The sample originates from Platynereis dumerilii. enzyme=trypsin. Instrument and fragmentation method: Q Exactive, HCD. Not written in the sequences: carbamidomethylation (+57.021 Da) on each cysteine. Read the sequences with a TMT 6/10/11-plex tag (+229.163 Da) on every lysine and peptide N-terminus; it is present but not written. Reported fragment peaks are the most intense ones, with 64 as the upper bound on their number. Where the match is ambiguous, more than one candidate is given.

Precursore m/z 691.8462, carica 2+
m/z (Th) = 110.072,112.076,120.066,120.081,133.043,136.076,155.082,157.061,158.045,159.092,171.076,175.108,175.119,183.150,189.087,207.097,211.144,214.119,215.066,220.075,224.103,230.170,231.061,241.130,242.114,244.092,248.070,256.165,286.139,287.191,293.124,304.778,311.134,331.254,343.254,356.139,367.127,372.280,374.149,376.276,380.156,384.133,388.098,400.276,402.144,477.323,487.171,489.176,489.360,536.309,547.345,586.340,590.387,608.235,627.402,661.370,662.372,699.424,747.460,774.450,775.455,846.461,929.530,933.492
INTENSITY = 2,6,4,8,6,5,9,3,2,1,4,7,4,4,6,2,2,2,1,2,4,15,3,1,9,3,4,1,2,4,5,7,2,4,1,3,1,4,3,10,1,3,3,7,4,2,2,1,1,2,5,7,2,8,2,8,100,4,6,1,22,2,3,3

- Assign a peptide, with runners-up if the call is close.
  1) GIFDIPGSCST [0.99]

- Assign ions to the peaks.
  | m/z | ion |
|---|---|
| 120.066 | y1 |
| 120.081 | Imm-F |
| 133.043 | Imm-C(cam) |
| 155.082 | int PG |
| 183.150 | int IP-CO |
| 189.087 | y2-H2O |
| 207.097 | y2 |
| 211.144 | int IP |
| 220.075 | int SC-CO |
| 224.103 | int PGS-H2O |
| 230.170 | intact tag |
| 242.114 | int PGS |
| 248.070 | int SC |
| 287.191 | b1 |
| 367.127 | y3 |
| 372.280 | a2 |
| 400.276 | b2 |
| 402.144 | int PGSC |
| 489.176 | int PGSCS |
| 547.345 | b3 |
| 608.235 | y6 |
| 662.372 | b4 |
| 747.460 | a5 |
| 775.455 | b5 |
| 929.530 | b7 |

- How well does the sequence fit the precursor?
  Calculated m/z: 691.8448; error: +2.0 ppm.

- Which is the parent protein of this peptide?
  Ependymin-related protein 4.9 (A0A411F673), residues 183 to 193.

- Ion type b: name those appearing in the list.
  b1, b2, b3, b4, b5 and b7.